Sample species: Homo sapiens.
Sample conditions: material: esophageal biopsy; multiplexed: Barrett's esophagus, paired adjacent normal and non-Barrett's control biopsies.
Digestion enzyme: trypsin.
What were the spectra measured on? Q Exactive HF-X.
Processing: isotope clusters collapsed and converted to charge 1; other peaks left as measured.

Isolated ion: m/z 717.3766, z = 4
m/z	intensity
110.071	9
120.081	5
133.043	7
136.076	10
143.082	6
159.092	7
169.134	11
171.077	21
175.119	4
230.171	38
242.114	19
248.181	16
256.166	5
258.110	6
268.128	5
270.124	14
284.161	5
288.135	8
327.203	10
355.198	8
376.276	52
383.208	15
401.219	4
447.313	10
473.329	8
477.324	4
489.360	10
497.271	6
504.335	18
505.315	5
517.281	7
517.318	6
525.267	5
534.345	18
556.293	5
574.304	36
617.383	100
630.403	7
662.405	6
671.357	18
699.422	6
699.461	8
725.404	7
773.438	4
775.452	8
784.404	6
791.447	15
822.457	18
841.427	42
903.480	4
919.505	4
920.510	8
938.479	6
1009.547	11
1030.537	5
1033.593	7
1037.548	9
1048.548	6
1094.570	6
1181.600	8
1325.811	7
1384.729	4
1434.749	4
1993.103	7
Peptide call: (+229.16)-GETGPP(+15.99)GPVGSP(+15.99)GLP(+15.99)GAIGTDGTP(+15.99)GAK(+229.16) - leaning
Measured neutral mass: 2865.477 Da
Marked peaks: 143.082 internal P(+15.99)G-CO, 171.077 internal P(+15.99)G, 230.171 intact tag, 242.114 internal P(+15.99)GA, 258.110 internal GSP(+15.99), 268.128 internal GPP(+15.99), 284.161 internal P(+15.99)GL, 355.198 internal LP(+15.99)GA, 376.276 y1, 447.313 y2, 504.335 y3, 517.281 b3, 525.267 internal P(+15.99)GLP(+15.99)GA, 556.293 b4-H2O, 574.304 b4, 617.383 y4, 671.357 b5, 775.452 y6, 784.404 b6, 841.427 b7, 938.479 b8, 1009.547 a9, 1030.537 y9-H2O, 1037.548 b9, 1048.548 y9, 1094.570 b10, 1181.600 b11, 1384.729 y13-H2O